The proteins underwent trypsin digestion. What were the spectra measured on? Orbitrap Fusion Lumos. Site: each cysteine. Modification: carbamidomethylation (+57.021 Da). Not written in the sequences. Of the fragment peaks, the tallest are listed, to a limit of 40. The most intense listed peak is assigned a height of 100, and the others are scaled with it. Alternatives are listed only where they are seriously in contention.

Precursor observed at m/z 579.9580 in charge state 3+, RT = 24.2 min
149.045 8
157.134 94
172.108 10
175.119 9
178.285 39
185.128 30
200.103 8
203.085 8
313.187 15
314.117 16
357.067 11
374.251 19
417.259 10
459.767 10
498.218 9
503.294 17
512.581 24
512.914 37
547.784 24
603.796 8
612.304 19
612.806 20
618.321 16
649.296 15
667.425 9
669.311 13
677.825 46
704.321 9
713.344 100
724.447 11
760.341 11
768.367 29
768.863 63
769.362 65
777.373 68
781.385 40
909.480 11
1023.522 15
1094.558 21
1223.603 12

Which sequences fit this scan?
1) ALQAMEANKYDEARK (0.99)

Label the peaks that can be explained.
713.344	y12^2+
157.134	a2
777.373	y13^2+
769.362	y13-NH3^2+ isotope
768.863	y13-NH3^2+
677.825	y11^2+
781.385	y6
185.128	b2
768.367	y13-H2O^2+
547.784	y9^2+
1094.558	y9
612.806	y10^2+ isotope
374.251	y3
612.304	y10^2+
503.294	y4
618.321	y5
313.187	b3
1023.522	y8
669.311	y11-NH3^2+
1223.603	y10
909.480	y7
172.108	internal QA-CO
203.085	internal AM
200.103	internal QA
603.796	y10-NH3^2+

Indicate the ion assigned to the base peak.
The peak at m/z 713.344 belongs to y12^2+, i.e. the last 12 residues (AMEANKYDEARK), charge 2+.

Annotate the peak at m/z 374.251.
The ion at m/z 374.251 is y3, corresponding to the last 3 residues (ARK), charge 1+.

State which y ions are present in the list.
y3, y4, y5, y6, y7, y8, y9, y10, y11, y12 and y13.

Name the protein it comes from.
Beta-barrel assembly-enhancing protease (bepA, Q8XAD2), residues 316 to 330.